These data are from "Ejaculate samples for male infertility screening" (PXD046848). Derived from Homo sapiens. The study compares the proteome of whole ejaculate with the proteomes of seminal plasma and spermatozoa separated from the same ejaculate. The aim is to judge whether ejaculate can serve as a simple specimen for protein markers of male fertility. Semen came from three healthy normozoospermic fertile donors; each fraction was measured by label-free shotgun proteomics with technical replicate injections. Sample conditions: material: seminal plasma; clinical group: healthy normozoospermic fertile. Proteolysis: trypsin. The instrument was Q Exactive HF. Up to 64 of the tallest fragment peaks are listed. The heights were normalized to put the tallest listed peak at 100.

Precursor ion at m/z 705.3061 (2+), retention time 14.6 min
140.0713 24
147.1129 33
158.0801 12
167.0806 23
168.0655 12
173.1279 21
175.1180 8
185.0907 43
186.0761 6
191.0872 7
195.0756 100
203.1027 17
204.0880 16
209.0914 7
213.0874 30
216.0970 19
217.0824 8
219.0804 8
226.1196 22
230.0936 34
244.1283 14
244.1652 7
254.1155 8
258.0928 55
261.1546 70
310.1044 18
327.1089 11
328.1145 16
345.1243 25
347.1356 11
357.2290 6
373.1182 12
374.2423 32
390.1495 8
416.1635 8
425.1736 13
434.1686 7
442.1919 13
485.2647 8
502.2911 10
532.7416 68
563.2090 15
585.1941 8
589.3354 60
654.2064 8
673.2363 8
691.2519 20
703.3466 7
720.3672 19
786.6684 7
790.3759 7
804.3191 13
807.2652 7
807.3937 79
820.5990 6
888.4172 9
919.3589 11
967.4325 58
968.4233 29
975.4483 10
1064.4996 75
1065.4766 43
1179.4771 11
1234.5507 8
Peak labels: y1 = 147.1129; a2 = 203.1027; b2-H2O = 213.0874; int SQ = 216.0970; int TD = 217.0824; int SM = 219.0804; y2-NH3 = 244.1283; y2 = 261.1546; int PC[Carbamidomethyl]S-H2O = 327.1089; b3-H2O = 328.1145; int PC[Carbamidomethyl]S = 345.1243; int MSQ = 347.1356; int DPC[Carbamidomethyl] = 373.1182; y3 = 374.2423; b4-H2O = 425.1736; int SMSQ = 434.1686; y4-NH3 = 485.2647; y4 = 502.2911; y9²⁺ = 532.7416; b5-H2O = 585.1941; y5 = 589.3354; int PC[Carbamidomethyl]SMSQ = 691.2519; y6-NH3 = 703.3466; y6 = 720.3672; y7-NH3 = 790.3759; y7 = 807.3937; y8 = 967.4325; y9 = 1064.4996
Proposed sequence: ETDPC[Carbamidomethyl]SMSQLNK - 0.99
Mods: carbamidomethylation on C5; Calculated monoisotopic mass: 1408.5963 Da; Precursor error: +1.0 ppm; Explained intensity: 54%; Bonds covered: 9 of 11; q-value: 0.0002; Source protein: Mucin-6 (MUC6, Q6W4X9); Species: Homo sapiens; Observed mass: 1408.598 Da; Order not shown by the fragments: E1-D3